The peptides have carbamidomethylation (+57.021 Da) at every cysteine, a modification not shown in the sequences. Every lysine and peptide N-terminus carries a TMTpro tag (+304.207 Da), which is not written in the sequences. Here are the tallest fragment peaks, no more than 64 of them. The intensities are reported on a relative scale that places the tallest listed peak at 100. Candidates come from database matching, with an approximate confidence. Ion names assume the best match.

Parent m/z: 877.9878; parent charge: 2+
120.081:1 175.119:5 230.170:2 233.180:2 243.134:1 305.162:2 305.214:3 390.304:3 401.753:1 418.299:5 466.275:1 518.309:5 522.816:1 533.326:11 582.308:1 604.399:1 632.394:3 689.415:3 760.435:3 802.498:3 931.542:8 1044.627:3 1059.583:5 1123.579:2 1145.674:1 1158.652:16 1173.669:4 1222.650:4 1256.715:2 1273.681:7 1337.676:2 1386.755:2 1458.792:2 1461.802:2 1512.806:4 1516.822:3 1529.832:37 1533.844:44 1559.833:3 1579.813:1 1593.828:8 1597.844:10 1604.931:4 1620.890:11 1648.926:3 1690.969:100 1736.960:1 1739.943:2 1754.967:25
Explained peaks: 120.08 [imm(F)]; 175.12 [y1]; 305.16 [y2-NH3]; 305.21 [intact tag]; 390.30 [a1]; 418.30 [b1]; 518.31 [y4-CH4SO]; 533.33 [b2]; 582.31 [y4]; 604.40 [a3]; 632.39 [b3]; 689.42 [b4]; 760.44 [y6-CH4SO]; 802.50 [b5]; 931.54 [b6]; 1044.63 [b7]; 1059.58 [y9-CH4SO]; 1123.58 [y9]; 1145.67 [a8]; 1158.65 [y10-CH4SO]; 1173.67 [b8]; 1222.65 [y10]; 1273.68 [y11-CH4SO]; 1337.68 [y11]; 1754.97 [precursor]
Best match: LDVGLELEM(ox)LFR
Reliability: 99%
Molecular formula: C73[13C]7H132N16[15N]2O23S
Theoretical neutral mass: 1753.9609 Da
Precursor mass error: +0.1 ppm
Intensity explained: 34%
Bond coverage: 9 of 11
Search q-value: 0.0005
Protein match: Sarcalumenin (SRL, A0A9F2R2A7)
Residues: 536-547
Taxon: Python bivittatus
Precursor neutral mass: 1753.961 Da

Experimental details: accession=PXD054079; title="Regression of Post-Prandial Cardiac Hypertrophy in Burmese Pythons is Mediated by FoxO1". The specimen is from Python bivittatus. Conditions of this sample: material: heart ventricle tissue; mixed: pooled feeding timepoints (TMT multiplex). Peptides were generated by digestion with trypsin. For these measurements the instrument was Q Exactive HF-X. Fragment peaks have been charge-reduced to 1+ wherever their charge could be determined.